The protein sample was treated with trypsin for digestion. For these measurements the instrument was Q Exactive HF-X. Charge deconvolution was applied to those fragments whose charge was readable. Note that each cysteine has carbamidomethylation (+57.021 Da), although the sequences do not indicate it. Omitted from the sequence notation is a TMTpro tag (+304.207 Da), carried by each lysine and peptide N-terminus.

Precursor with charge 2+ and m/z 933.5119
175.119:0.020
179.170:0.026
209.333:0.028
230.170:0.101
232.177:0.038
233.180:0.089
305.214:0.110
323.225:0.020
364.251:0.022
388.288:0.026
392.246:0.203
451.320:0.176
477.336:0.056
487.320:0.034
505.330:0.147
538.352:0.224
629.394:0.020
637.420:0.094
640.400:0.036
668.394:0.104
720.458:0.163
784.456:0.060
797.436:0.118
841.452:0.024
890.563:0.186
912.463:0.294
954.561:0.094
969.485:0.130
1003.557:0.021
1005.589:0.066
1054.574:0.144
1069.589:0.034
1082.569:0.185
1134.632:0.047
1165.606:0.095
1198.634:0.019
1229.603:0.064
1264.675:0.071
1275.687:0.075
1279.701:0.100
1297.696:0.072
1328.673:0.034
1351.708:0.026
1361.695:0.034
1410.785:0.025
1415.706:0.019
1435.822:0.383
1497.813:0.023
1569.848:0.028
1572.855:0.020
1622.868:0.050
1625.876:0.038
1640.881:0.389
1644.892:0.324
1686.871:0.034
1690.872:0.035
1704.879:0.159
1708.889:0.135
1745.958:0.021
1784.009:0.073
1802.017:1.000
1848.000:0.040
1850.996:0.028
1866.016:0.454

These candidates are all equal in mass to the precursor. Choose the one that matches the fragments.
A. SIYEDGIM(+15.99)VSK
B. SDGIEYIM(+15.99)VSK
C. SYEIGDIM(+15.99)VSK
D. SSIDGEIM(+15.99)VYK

The answer is SIYEDGIM(+15.99)VSK, option A. How many b and y ions does each candidate match? 18 for A, 10 for B, 12 for C and 3 for D.

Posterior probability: 99%
Annotation:
305.214	whole tag
364.251	a1
392.246	b1
451.320	y1
477.336	a2
487.320	b2-H2O
505.330	b2
538.352	y2
637.420	y3
640.400	a3
668.394	b3
720.458	y4-CH4SO
784.456	y4
797.436	b4
890.563	y6-CH4SO
912.463	b5
954.561	y6
969.485	b6
1005.589	y7-CH4SO
1054.574	a7
1069.589	y7
1082.569	b7
1134.632	y8-CH4SO
1165.606	b8-CH4SO
1198.634	y8
1229.603	b8
1264.675	b9-CH4SO
1297.696	y9-CH4SO
1328.673	b9
1351.708	b10-CH4SO
1361.695	y9
1410.785	y10-CH4SO
1415.706	b10
1866.016	prec